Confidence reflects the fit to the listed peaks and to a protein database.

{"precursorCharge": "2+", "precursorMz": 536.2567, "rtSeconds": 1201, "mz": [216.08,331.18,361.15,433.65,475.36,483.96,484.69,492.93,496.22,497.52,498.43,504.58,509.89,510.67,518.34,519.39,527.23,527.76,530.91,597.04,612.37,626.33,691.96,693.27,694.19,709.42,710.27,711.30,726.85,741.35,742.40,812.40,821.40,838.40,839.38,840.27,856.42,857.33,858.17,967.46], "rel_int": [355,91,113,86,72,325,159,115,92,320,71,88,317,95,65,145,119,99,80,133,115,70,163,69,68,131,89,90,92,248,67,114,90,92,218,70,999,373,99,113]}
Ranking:
* SQDENHTIK - 99%
Chemical formula: C43H70N14O18
Error: -0.4 ppm
Bond coverage: 6 of 8
Measured neutral mass: 1070.499 Da
Identified fragments: [(361.15, "y3"), (612.37, "y5"), (741.35, "y6"), (856.42, "y7"), (492.93, "y8++"), (216.08, "b2"), (331.18, "b3"), (711.30, "b6"), (812.40, "b7"), (838.40, "y7-H2O"), (839.38, "y7-NH3"), (967.46, "y8-NH3"), (483.96, "y8-H2O++"), (693.27, "b6-H2O"), (527.23, "prec-H2O++"), (742.40, "y6 13C"), (840.27, "y7-NH3 13C"), (857.33, "y7 13C")]

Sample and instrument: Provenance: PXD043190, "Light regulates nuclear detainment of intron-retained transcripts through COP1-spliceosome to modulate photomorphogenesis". The sample was taken from Arabidopsis thaliana. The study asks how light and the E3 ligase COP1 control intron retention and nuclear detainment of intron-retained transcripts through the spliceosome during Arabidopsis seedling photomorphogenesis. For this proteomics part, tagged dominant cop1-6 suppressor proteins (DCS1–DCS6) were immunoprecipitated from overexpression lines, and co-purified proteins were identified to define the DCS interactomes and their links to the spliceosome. Conditions of this sample: genotype: DCS5 overexpression (YFP tag); treatment: immunoprecipitation bait DCS5 (YFP tag). Proteins were proteolysed with trypsin. Fragment spectra were generated by HCD and measured on Orbitrap Fusion. The fragment scans are low resolution (about ±0.5 m/z).